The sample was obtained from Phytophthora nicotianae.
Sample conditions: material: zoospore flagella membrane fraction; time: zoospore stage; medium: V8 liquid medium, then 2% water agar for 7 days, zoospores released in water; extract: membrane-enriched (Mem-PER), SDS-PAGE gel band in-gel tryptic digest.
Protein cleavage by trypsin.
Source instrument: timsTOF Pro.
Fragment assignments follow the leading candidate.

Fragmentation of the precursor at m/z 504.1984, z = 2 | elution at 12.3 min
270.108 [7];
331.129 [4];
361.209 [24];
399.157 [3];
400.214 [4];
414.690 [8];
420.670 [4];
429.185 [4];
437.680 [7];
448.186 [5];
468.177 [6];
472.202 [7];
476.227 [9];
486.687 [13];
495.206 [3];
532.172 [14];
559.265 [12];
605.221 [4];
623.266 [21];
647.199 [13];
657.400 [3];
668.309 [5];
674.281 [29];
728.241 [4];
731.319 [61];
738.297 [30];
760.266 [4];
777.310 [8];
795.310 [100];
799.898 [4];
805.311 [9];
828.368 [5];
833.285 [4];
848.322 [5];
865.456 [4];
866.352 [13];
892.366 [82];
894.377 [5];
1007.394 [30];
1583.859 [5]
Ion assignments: 476.227 y3; 623.266 y4; 738.297 y5; 795.310 y6; 892.366 y7; 270.108 b3; 532.172 b5; 647.199 b6; 833.285 b7; 559.265 y4-CH4SO; 777.310 y6-H2O; 828.368 y7-CH4SO; 437.680 y7-H2O++; 468.177 b5-CH4SO; 472.202 precursor-CH4SO++; 1007.394 precursor
Putative peptide: DPGDM[Oxidation]DWR
Certainty: firm
Mods: oxidation on M5
Elemental formula: C41H58N12O16S
Error: +0.8 ppm
Backbone bonds with an ion: 7 of 7
Cleavage: one end was not made by the enzyme